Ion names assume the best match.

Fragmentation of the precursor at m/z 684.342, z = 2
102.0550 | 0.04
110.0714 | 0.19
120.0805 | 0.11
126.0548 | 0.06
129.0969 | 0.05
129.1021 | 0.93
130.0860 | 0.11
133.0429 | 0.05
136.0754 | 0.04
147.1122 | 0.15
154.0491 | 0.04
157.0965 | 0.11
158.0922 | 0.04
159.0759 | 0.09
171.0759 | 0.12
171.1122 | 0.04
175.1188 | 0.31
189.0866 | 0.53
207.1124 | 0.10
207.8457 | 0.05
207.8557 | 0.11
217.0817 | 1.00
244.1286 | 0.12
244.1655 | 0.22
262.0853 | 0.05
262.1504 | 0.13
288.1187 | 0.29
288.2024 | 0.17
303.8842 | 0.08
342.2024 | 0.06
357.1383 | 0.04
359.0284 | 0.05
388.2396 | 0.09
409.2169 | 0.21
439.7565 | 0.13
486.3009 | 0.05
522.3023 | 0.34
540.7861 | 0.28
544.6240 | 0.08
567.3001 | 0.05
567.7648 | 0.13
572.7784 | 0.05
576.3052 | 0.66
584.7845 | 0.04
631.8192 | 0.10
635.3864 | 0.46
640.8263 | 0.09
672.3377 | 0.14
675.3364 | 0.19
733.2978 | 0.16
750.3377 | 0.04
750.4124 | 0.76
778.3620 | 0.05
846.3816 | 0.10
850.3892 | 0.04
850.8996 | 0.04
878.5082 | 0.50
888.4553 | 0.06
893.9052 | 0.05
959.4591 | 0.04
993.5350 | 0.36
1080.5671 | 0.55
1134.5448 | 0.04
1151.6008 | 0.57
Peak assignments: 175.1188 is y1, 262.1504 is y2, 409.2169 is y3, 522.3023 is y4, 635.3864 is y5, 750.4124 is y6, 878.5082 is y7, 439.7565 is y7(2+), 993.5350 is y8, 1080.5671 is y9, 540.7861 is y9(2+), 1151.6008 is y10, 576.3052 is y10(2+), 640.8263 is y11(2+), 217.0817 is b2, 288.1187 is b3, 733.2978 is b7, 846.3816 is b8, 959.4591 is b9, 158.0922 is y1-NH3, 567.3001 is y10-H2O(2+), 631.8192 is y11-H2O(2+), 357.1383 is b4-H2O, 189.0866 is a2, 675.3364 is prec-H2O(2+), 159.0759 is int AS, 244.1286 is int DK, 342.2024 is int DIL, 102.0550 is E immonium, 120.0805 is F immonium
Leading candidate: SEASDKDILFSR (prob. 0.99)
Modifications: none | Molecular formula: C58H94N16O22 | Theoretical neutral mass: 1366.6729 Da | Backbone bonds with an ion: 11 of 11 | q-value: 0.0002 | Precursor neutral mass: 1366.669 Da

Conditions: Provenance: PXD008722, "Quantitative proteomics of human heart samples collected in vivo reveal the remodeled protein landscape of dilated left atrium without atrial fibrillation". Organism: Homo sapiens. Peptides were produced with trypsin as the protease. Acquisition: HCD on Q Exactive.